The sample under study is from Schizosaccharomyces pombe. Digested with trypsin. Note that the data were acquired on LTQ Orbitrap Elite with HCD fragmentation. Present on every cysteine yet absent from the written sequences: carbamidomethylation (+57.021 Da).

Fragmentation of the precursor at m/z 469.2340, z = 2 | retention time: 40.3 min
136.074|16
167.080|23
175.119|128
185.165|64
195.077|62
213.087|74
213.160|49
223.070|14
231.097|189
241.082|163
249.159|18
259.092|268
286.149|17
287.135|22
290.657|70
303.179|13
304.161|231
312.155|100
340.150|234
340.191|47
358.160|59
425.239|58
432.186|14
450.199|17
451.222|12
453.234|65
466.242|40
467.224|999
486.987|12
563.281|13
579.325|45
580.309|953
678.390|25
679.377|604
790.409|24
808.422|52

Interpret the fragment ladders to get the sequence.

For the precursor at m/z 469.2340 in charge state 2+, the neutral mass is 936.453 Da.

y ladder as read from the C-terminus, with water plus a proton (19.018) as the base:
y1 175.119: +156.101 = R
y2 304.161: +129.042 = possibly E
y3 467.224: +163.063 = Y
y4 580.309: +113.085 = L/I
y5 679.377: +99.068 = V
y6 808.422: +129.045 = E
Beyond the last y ion, up to the whole peptide (MH+): 129.04 = E

b fragments, read from the N-terminus, starting with one proton (1.007):
b2 259.092: +258.085 = possibly E + E
b3 358.160: +99.068 = V

Combined: EEVLY<129.042>R. These steps give only the mass of each gap. Any L could be I.

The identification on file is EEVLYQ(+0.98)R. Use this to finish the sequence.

Q(+0.98) weighs 129.043, for the gap of 129.042.
Peptide mass: 936.455 Da (calculated).

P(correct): 0.99
Marked peaks:
136.07,Y immonium
175.12,y1
185.17,internal VL-28
213.16,internal VL
231.10,a2
241.08,b2-18
259.09,b2
286.15,y2-18
287.14,y2-17
290.66,y4^2+
304.16,y2
340.15,b3-18
340.19,y5^2+
358.16,b3
450.20,y3-17
453.23,b4-18
467.22,y3
563.28,y4-17
580.31,y4
679.38,y5
790.41,y6-18
808.42,y6